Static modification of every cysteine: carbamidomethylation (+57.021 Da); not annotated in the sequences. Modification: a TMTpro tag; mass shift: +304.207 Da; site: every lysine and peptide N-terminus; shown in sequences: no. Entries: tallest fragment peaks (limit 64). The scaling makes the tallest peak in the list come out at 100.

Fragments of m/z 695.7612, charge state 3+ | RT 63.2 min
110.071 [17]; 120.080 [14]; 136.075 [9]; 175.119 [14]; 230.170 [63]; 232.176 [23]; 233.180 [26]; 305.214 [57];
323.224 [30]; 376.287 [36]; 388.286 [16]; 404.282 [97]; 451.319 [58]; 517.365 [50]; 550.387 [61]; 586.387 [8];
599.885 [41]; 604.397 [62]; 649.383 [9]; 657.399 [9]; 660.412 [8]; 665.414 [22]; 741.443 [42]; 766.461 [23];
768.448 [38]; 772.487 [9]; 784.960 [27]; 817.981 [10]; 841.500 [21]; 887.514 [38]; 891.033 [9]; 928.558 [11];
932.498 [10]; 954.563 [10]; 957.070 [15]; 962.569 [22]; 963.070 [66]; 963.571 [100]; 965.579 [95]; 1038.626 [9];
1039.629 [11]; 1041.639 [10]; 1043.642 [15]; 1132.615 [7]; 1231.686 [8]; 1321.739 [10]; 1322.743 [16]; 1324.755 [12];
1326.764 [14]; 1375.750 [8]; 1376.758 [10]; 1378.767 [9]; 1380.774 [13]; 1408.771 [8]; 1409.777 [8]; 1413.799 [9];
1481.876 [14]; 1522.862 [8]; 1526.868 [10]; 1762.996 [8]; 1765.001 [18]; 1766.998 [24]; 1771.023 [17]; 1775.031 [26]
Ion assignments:
- 451.319: y1
- 550.387: y2
- 665.414: y3
- 766.461: y4
- 599.885: y5++
- 657.399: y6++
- 1481.876: y8
- 741.443: y8++
- 784.960: y9++
- 841.500: y10++
- 404.282: b1
- 517.365: b2
- 604.397: b3
- 772.487: b5
- 887.514: b6
- 660.412: b7++
- 768.448: b9++
- 817.981: b10++
- 586.387: b3-H2O
- 376.287: a1
- 649.383: internal-DKT
- 932.498: internal-PADKTN[Deamidated]
- 305.214: whole tag
Leading candidate: VLSPADKTN[Deamidated]VK - almost certain, 99%
Matched intensity: 48%
Cleavages seen: 9 of 10
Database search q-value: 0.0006
Protein's organism: Homo sapiens
Order not shown by the fragments: P4-A5

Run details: The sample is from Homo sapiens. Peptides were generated by digestion with trypsin. Recorded with HCD fragmentation (instrument: Orbitrap Exploris 480).